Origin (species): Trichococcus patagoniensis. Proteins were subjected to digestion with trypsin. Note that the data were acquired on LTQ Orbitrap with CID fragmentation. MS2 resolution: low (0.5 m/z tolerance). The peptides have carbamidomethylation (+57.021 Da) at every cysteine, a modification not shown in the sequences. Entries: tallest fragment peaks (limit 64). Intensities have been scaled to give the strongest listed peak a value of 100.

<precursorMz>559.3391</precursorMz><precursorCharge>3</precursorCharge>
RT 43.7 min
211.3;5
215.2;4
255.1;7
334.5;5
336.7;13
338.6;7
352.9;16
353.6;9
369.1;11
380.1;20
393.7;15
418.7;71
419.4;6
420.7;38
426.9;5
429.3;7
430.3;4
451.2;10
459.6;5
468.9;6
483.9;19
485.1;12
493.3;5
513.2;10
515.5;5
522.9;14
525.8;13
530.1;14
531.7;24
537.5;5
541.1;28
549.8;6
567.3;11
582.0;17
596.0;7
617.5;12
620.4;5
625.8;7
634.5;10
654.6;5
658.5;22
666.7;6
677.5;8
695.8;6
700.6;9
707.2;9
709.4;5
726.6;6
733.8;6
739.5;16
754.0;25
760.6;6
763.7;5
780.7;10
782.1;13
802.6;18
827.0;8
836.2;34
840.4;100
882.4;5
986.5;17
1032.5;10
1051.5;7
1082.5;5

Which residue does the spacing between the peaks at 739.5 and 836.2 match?
The gap comes to 96.7. The residue that fits is proline (P), residue mass 97.1.

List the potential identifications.
GIDRPGLMPILPVIGK, probability 99%

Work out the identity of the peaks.
- 418.7: y8++
- 420.7: b8++
- 513.2: y5
- 525.8: b10++
- 541.1: y10++
- 709.4: b7
- 739.5: y7
- 836.2: y8
- 840.4: b8
- 1032.5: b10-H2O

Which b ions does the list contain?
b7, b8 and b10.

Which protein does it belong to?
Phosphate acyltransferase (plsX, A0A2T5IAE9), residues 120 to 135.

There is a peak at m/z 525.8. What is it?
m/z 525.8, ion b10++, the first 10 residues (GIDRPGLMPI), charge 2+.

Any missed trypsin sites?
No site was missed.